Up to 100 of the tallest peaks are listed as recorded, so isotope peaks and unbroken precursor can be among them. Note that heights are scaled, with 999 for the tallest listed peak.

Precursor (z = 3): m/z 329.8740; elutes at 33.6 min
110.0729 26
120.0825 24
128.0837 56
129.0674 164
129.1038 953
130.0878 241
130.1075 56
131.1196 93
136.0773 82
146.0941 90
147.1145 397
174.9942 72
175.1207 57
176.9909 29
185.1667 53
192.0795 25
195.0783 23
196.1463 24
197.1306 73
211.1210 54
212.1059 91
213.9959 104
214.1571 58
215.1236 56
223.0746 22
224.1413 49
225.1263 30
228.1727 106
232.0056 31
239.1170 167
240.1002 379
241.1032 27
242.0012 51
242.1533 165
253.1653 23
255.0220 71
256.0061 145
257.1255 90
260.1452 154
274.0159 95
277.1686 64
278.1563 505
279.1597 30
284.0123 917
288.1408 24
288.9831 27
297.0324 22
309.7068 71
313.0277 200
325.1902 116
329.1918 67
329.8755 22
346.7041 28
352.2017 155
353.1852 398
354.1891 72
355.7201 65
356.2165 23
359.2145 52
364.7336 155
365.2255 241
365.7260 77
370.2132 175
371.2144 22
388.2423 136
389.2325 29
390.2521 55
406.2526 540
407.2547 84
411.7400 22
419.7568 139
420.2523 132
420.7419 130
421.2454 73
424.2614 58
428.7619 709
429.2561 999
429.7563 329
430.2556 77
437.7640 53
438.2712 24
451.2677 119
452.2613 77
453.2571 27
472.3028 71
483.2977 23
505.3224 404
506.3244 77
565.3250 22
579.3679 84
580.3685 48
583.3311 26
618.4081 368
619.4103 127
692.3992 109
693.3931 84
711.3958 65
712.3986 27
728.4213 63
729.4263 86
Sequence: LQQLVKMK 99%
Modifications: none
Chemical formula: C44H82N12O11S
Theoretical neutral mass: 986.5947 Da
Precursor error: +5.6 ppm
Intensity explained: 53%
Bond coverage: 7 of 7
Precursor neutral mass: 986.600 Da
Matched peaks:
147.1145  y1
278.1563  y2
406.2526  y3
505.3224  y4
253.1653  y4^2
618.4081  y5
309.7068  y5^2
437.7640  y7^2
242.1533  b2
370.2132  b3
483.2977  b4
129.1038  y1-18
130.0878  y1-17
260.1452  y2-18
388.2423  y3-18
365.2255  y6-17^2
429.2561  y7-17^2
224.1413  b2-18
225.1263  b2-17
352.2017  b3-18
353.1852  b3-17
214.1571  a2
329.8755  p^3
359.2145  VKM internal
472.3028  LVKM internal
130.1075  y1-18+i
279.1597  y2+i
354.1891  b3-17+i
365.7260  y6-17^2+i
371.2144  b3+i
407.2547  y3+i
429.7563  y7-17^2+i
430.2556  y7-17^2+2i
506.3244  y4+i
619.4103  y5+i

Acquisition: Sample: Homo sapiens. Spectra were acquired by HCD fragmentation.